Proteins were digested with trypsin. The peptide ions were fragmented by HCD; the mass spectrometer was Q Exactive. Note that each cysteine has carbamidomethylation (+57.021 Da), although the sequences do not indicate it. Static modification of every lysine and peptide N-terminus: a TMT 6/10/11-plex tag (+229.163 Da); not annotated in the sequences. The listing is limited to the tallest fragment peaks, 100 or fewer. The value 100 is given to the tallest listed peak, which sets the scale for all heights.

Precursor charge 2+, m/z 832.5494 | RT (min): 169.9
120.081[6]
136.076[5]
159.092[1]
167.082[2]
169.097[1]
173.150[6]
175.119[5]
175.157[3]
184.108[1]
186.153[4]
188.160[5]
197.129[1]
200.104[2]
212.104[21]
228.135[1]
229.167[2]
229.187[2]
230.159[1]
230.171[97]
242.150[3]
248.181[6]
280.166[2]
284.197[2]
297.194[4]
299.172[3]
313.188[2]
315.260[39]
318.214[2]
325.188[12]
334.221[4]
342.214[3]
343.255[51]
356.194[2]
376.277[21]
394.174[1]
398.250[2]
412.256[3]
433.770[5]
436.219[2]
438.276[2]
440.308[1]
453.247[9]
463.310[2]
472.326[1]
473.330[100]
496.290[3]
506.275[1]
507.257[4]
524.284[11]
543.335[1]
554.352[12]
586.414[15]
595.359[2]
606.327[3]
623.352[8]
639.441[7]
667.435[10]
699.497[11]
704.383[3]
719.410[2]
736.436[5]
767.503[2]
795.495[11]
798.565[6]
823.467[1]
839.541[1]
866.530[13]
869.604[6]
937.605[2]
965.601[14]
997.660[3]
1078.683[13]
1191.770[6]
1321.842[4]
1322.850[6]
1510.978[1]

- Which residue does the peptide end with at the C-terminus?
  K (lysine).

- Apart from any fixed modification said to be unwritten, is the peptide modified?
  None to report.

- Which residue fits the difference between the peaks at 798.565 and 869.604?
  Peak-to-peak difference 71.039; matches alanine (A), residue mass 71.037.

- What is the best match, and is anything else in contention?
  LPNIQAVLLPK
Est. probability: 99%
Close rivals: none

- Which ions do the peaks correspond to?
  184.108 PN-CO internal, 200.104 QA internal, 212.104 PN internal, 228.135 NI internal, 230.171 whole tag, 242.150 IQ internal, 284.197 AVL internal, 299.172 QAV internal, 313.188 IQA internal, 315.260 a1, 325.188 PNI internal, 343.255 b1, 356.194 NIQ internal, 376.277 y1, 412.256 IQAV internal, 440.308 b2, 453.247 PNIQ internal, 473.330 y2, 524.284 PNIQA internal, 554.352 b3, 586.414 y3, 623.352 PNIQAV internal, 639.441 a4, 667.435 b4, 699.497 y4, 767.503 a5, 795.495 b5, 798.565 y5, 866.530 b6, 869.604 y6, 937.605 a7, 965.601 b7, 997.660 y7, 1078.683 b8, 1191.770 b9, 1321.842 y10, 1322.850 y10+i